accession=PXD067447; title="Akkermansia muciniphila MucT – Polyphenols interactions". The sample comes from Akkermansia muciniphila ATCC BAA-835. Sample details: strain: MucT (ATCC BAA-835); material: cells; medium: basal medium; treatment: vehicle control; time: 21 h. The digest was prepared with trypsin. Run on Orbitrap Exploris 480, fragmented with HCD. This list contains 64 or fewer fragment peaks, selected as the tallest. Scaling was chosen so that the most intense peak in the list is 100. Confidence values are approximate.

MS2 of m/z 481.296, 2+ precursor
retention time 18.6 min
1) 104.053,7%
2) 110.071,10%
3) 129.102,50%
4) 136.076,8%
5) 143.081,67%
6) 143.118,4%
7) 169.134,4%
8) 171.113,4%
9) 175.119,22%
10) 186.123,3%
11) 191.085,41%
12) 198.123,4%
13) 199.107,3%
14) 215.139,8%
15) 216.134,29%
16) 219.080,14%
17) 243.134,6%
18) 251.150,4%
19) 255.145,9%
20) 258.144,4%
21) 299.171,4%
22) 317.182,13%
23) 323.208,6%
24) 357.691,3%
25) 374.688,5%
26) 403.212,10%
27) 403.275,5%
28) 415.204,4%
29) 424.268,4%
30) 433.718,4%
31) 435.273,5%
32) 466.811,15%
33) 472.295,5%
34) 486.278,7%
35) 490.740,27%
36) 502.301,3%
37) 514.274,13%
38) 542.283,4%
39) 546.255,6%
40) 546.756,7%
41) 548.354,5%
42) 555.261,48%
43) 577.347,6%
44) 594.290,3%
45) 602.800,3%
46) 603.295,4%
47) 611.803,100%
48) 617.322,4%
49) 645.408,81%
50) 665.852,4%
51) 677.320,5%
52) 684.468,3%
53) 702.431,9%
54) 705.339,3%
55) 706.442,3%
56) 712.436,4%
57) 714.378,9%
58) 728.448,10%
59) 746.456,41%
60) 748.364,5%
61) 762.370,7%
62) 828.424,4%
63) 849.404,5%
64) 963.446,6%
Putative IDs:
#1 SKTPIIFR (confidence 0.99)
PTMs: none; Chemical formula: C45H76N12O11; Matched intensity: 28%; Bond coverage: 5 of 7; Organism: Akkermansia muciniphila; Observed mass: 960.577 Da; Order not fixed by the main ion series: S1-K2, I6-F7
Fragment matches:
175.119	y1 +R
435.273	y3 +IF
548.354	y4 +I
645.408	y5 +P
323.208	y5++
746.456	y6 +T
216.134	b2 +SK
317.182	b3 +T
728.448	y6-H2O
198.123	b2-H2O
199.107	b2-NH3
299.171	b3-H2O
472.295	precursor-H2O++